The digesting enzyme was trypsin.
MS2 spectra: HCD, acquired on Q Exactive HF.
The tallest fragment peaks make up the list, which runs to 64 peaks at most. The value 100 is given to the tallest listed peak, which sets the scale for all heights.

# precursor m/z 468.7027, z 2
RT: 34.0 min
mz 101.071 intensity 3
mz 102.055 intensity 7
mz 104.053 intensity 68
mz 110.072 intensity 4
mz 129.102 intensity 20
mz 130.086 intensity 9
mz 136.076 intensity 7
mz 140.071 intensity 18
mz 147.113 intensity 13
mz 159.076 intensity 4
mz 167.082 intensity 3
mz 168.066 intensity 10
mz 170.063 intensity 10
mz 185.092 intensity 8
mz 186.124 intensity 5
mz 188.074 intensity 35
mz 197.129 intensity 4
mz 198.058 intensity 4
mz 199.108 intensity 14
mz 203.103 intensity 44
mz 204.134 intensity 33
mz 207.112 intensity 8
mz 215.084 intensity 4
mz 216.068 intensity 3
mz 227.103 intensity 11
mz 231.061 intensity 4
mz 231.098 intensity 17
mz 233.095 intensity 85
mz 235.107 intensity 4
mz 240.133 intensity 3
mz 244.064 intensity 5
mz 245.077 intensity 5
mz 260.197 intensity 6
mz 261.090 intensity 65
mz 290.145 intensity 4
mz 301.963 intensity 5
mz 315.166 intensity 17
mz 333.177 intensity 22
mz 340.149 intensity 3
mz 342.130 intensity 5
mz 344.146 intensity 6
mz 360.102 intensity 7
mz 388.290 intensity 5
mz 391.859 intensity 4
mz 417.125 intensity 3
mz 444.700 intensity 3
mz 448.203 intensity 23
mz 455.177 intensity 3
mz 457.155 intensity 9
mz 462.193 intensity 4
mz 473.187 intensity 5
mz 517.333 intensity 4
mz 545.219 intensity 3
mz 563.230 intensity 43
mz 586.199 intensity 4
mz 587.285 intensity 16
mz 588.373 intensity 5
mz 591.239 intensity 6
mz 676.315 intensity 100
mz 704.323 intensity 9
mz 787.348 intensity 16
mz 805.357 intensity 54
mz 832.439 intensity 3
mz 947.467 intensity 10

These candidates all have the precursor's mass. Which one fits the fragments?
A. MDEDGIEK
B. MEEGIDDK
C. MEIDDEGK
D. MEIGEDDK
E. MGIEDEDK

C, which is MEIDDEGK.

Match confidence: 99%
Peaks accounted for:
102.055  Imm-E
104.053  Imm-M
129.102  y1-H2O
130.086  y1-NH3
147.113  y1
186.124  y2-H2O
204.134  y2
231.061  internal DD
233.095  a2
245.077  internal DE
261.090  b2
315.166  y3-H2O
333.177  y3
344.146  internal IDD
360.102  internal DDE
417.125  internal DDEG
448.203  y4
473.187  internal EIDD
545.219  y5-H2O
563.230  y5
676.315  y6
787.348  y7-H2O
805.357  y7
Further peaks fit a co-eluting peptide: TEPEDDEAEKLK, charge 3, m/z 468.56; its peaks: b2 231.098, y2 260.197, y3 388.290, y4 517.333, y5 588.373, y7 832.439, y8 947.467